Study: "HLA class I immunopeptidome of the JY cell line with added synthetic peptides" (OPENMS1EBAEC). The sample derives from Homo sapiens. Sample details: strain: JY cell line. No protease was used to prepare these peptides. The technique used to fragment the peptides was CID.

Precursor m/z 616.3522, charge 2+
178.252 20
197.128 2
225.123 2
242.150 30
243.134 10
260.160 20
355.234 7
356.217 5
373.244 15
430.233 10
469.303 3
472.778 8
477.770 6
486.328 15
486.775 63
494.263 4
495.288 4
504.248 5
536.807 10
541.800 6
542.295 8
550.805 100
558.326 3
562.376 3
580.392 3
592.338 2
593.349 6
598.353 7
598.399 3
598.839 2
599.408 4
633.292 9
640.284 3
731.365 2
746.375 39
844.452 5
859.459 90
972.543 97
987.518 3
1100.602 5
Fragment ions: 260.160: y2 +QL, 373.244: y3 +L, 486.328: y4 +L, 599.408: y5 +I, 504.248: b4, 633.292: b5 +E, 746.375: b6 +I, 859.459: b7 +L, 430.233: b7++, 972.543: b8 +L, 486.775: b8++, 1100.602: b9 +Q, 550.805: b9++, 242.150: y2-H2O, 243.134: y2-NH3, 355.234: y3-H2O, 356.217: y3-NH3, 469.303: y4-NH3, 477.770: b8-H2O++, 541.800: b9-H2O++, 542.295: b9-NH3++
Plausible peptides: {"KM(ox)LDEILLQL": 0.99}
Modified residues: oxidation on M2; Chemical formula: C55H98N12O17S; Calculated mass: 1230.6894 Da; Matched intensity: 86%; Bond coverage: 6 of 9; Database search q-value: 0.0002; Protein: DNA polymerase delta subunit 2 (POLD2, P49005); Residues: 277-286; Organism: Homo sapiens